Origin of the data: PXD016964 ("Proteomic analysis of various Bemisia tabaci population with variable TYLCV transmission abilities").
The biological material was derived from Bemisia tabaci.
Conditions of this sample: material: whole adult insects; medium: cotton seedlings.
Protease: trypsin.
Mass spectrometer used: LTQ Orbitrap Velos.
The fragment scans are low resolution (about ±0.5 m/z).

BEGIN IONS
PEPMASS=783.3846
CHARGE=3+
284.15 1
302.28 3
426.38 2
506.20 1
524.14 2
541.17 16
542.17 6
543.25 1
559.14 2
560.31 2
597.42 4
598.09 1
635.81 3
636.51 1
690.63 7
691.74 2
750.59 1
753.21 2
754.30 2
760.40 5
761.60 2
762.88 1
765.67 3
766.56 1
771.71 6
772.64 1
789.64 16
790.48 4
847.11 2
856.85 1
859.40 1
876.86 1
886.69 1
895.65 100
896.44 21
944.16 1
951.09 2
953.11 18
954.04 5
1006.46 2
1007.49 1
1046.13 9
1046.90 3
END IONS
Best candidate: QEGEDPDPTPYLFVSLEQKR
Assignment confidence: 0.99
PTMs: none
Matched intensity: 69%
Cleavages seen: 8 of 19
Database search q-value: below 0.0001
Protein match: Myosin heavy chain, muscle (BEMITA_LOCUS1370, A0A9P0A0Z4)
Organism: Bemisia tabaci
Neutral mass: 2347.132 Da
Order taken from the database: Q1-E2, G3-E4, P8-T9, P10-L12, F13-V14, S15-R20
Peak labels:
b5-H2O	541.17
b5	559.14
y15+++	597.42
y16+++	635.81
y11++	690.63
y6	760.40
y13++	789.64
y14++	847.11
y15++	895.65
y16++	953.11
y8	1006.46
y8 M+1	1007.49
y18++	1046.13